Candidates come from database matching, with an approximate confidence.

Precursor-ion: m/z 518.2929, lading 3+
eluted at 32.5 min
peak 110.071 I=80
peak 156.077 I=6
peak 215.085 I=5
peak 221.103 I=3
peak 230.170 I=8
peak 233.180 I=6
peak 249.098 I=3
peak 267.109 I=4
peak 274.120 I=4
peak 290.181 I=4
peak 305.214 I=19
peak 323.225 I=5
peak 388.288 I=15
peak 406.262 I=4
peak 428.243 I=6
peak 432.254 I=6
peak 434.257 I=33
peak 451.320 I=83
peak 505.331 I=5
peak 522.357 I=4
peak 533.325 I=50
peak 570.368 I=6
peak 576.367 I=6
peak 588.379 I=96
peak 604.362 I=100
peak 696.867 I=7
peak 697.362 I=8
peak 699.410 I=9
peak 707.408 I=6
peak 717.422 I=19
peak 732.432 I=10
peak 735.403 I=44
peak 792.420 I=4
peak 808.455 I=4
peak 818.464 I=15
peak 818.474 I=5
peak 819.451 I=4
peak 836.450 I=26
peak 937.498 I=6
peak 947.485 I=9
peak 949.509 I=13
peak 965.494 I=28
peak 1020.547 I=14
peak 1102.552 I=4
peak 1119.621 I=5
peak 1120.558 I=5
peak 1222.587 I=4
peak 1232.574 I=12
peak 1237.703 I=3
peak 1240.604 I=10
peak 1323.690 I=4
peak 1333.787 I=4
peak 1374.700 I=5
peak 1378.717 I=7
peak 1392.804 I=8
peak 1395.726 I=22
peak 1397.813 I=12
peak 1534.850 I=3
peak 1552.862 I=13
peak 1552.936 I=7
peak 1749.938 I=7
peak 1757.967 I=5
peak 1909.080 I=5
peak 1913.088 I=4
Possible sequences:
  [+304.2071]-EVAMTEHK[+304.2071] (confidence 99%)
Chemical formula: C55[13C]14H115N13[15N]4O20S
Calculated monoisotopic mass: 1551.8576 Da
Mass error: -0.5 ppm
Intensity explained: 74%
Backbone bonds with an ion: 7 of 7
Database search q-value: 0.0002
Taxon: Rattus norvegicus
Observed mass: 1551.857 Da
Stretches of unproven order: none
Peak labels: 604.36 (b3), 588.38 (y2), 451.32 (y1), 110.07 (Imm-H), 533.33 (b2), 735.40 (b4), 434.26 (b1), 965.49 (b6), 836.45 (b5), 717.42 (y3), 305.21 (cleaved tag), 1020.55 (y6), 1552.86 (prec), 949.51 (y5), 947.49 (b6-H2O), 699.41 (y3-H2O), 937.50 (a6), 707.41 (a4), 576.37 (a3), 570.37 (y2-H2O), 505.33 (a2), 1119.62 (y7), 818.47 (y4), 267.11 (int(EH)), 1102.55 (b7), 406.26 (a1), 808.46 (a5), 249.10 (int(EH-H2O))

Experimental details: The origin of the sample is Rattus norvegicus. Experimental condition: material: hippocampus; time: aged (70 weeks old at start); tmt mix: ethanol gavage and water gavage rats; fraction: 23. Cleavage enzyme: trypsin. Acquired on Q Exactive HF.